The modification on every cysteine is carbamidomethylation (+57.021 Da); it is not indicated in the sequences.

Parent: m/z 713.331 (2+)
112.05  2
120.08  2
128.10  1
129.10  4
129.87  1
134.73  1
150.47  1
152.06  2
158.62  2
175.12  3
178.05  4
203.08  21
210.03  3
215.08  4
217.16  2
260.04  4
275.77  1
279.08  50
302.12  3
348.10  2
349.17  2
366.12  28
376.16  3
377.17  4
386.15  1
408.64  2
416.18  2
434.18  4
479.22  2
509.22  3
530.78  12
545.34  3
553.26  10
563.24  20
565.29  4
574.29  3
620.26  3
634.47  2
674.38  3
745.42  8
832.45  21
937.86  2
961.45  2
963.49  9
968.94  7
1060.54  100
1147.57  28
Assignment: M(ox)MSPMSAEATVVR
Posterior probability: 0.60
Other contenders: MM(ox)SPMSAEATVVR (prob. 0.35)
These differ only in where the modification sits.
Species: Escherichia coli; Observed mass: 1424.647 Da
Annotated peaks under the best match:
  1060.54 y10
  279.08 b2
  1147.57 y11
  366.12 b3
  832.45 y8
  530.78 y10²⁺
  963.49 y9
  745.42 y7
  215.08 b2-CH4SO
  565.29 y11-H2O²⁺
  302.12 b3-CH4SO
  674.38 y6
  175.12 y1
  545.34 y5
  574.29 y11²⁺
  348.10 b3-H2O

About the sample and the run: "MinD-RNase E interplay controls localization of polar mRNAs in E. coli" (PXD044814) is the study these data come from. The biological material was derived from Escherichia coli. Sample details: strain: chi1488 (minicell-producing); material: minicells (cell poles); extract: anti-GFP pull-down of MS2-GFP-bound RNA, on-bead tryptic digest. Digestion was done with trypsin. Instrument = Q Exactive Plus. Peaks come from MaxQuant's processed lists, in which most multiply charged fragments are given as 1+.